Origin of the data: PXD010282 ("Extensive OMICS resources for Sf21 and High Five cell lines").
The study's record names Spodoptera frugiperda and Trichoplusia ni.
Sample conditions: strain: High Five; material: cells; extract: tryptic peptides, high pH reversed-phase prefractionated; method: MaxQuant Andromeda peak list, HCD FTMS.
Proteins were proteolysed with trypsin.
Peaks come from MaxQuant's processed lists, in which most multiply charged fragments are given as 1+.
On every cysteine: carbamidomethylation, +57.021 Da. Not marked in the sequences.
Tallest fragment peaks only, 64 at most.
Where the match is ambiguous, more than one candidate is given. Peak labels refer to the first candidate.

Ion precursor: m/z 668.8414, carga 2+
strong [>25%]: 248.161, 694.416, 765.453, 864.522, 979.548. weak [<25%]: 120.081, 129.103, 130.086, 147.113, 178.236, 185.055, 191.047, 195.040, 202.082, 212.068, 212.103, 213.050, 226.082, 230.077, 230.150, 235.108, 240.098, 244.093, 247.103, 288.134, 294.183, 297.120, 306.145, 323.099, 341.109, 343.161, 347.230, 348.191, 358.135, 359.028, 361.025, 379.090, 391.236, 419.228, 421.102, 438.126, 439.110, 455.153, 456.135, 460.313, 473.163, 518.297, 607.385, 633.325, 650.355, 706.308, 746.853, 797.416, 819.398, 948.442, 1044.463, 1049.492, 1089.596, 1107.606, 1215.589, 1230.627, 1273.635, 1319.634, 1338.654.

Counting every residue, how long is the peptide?
The peptide has 12 residues.

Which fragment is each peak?
mz,ion
147.11,y1
248.16,y2
347.23,y3
460.31,y4
607.39,y5
694.42,y6
765.45,y7
864.52,y8
979.55,y9
1107.61,y10
230.08,b2
358.14,b3
473.16,b4
129.10,y1-H2O
130.09,y1-NH3
230.15,y2-H2O
1089.60,y10-H2O
212.07,b2-H2O
213.05,b2-NH3
341.11,b3-NH3
455.15,b4-H2O
456.14,b4-NH3
202.08,a2
235.11,internal SF
244.09,internal QD
288.13,internal ASF-H2O
306.15,internal ASF
343.16,internal QDV
348.19,internal SFL
419.23,internal ASFL
120.08,imm F

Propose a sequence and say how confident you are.
DNQDVASFLVTK
Estimated probability: 99%

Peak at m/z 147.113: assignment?
m/z 147.113 represents y1, namely the last residue (K), charge 1+.